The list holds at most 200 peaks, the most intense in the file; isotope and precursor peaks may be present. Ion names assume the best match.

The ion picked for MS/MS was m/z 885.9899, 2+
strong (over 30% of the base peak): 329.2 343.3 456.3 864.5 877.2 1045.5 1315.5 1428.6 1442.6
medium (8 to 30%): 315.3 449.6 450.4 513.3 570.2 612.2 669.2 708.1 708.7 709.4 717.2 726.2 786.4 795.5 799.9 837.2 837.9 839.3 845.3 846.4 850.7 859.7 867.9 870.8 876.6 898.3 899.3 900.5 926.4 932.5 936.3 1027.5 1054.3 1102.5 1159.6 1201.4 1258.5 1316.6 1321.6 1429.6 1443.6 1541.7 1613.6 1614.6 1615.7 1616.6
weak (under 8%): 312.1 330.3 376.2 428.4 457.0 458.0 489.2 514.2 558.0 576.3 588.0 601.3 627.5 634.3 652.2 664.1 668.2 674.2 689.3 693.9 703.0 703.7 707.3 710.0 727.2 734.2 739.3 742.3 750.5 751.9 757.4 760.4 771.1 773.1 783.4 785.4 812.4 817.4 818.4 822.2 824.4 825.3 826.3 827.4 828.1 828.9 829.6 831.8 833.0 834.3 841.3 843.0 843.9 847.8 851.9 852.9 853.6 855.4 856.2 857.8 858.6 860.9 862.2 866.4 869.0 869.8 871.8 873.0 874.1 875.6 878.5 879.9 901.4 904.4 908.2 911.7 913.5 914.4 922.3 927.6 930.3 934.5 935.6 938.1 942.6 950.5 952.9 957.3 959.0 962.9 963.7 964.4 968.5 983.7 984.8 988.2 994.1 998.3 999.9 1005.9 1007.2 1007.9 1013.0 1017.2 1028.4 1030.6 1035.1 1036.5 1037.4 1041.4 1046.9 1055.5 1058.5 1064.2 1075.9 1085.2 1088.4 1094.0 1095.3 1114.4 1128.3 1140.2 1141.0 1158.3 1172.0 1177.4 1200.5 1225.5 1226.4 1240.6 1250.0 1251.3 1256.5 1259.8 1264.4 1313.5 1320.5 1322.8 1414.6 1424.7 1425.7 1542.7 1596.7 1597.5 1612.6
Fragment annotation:
312.1,y3-NH3+
329.2,y3+
343.3,b1+
456.3,b2+
458.0,y4+
513.3,b3+
514.2,b3+ iso1
570.2,b4+
612.2,y6+
669.2,y7+
689.3,a5+
726.2,y8+
727.2,y8+ iso1
817.4,a6+
839.3,y9+
845.3,b6+
846.4,b6+ iso1
877.2,parent-H2O++
914.4,b7-H2O+
926.4,y10+
932.5,b7+
1027.5,b8-H2O+
1036.5,y11-H2O+
1037.4,y11-NH3+
1045.5,b8+
1054.3,y11+
1055.5,y11+ iso1
1102.5,b9+
1159.6,b10+
1201.4,y12+
1256.5,b11+
1258.5,y13+
1315.5,y14+
1316.6,y14+ iso1
1425.7,b13-NH3+
1428.6,y15+
1429.6,y15+ iso1
1442.6,b13+
1443.6,b13+ iso1
1596.7,b15+
1597.5,b15+ iso1
Peptide call: (tmt)-LLGGFQSLGGPGEPGR
Estimated confidence: very high
Alternatives: -
Modifications: a TMT 6/10/11-plex tag on the N-terminus | Monoisotopic mass: 1769.9627 Da | Precursor mass error: +1.4 ppm | Species: Mus musculus | Residues the ladder does not order: P14-G15

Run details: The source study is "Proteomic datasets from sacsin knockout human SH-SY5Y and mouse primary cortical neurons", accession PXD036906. Sample origin: Mus musculus. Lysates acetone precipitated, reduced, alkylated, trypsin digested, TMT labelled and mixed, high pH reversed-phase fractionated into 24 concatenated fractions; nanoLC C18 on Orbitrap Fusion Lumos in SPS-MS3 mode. Protein digestion was performed with trypsin. Method used for fragmentation: CID. Fragments were measured at unit resolution, so match them within 0.5 m/z.